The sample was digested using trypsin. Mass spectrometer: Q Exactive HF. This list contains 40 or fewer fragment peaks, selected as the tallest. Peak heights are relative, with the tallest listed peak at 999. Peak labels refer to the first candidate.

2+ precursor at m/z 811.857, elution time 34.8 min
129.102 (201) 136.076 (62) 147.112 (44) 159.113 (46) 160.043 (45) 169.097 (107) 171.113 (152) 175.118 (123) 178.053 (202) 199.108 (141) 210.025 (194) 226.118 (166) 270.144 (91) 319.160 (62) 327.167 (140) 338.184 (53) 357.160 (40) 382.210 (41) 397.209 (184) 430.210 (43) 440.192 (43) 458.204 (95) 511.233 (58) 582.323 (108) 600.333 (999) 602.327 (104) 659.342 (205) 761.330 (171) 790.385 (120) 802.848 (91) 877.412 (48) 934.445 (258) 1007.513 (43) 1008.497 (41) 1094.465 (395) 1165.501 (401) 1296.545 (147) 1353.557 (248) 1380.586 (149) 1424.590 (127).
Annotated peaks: 175.118 -> y1 +R; 602.327 -> y6; 659.342 -> y7 +G; 790.385 -> y8 +M; 877.412 -> y9 +S; 934.445 -> y10 +G; 1094.465 -> y11 +C[Carbamidomethyl]; 1165.501 -> y12 +A; 1296.545 -> y13 +M; 1353.557 -> y14 +G; 1424.590 -> y15 +A; 761.330 -> y16++ +P; 199.108 -> b2 +TP; 270.144 -> b3 +A; 327.167 -> b4 +G; 458.204 -> b5 +M; 430.210 -> y9-H2O++; 440.192 -> b5-H2O; 511.233 -> b6-H2O; 171.113 -> a2; 802.848 -> parent-H2O++; 169.097 -> internal PA; 226.118 -> internal PAG; 357.160 -> internal PAGM
Assignment: TPAGMAC[Carbamidomethyl]GSMGPTTAGR (firm)
Elemental formula: C63H107N21O23S3
Theoretical neutral mass: 1621.7011 Da
Matched intensity: 59%
Bonds covered: 12 of 16
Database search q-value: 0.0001
Measured neutral mass: 1621.699 Da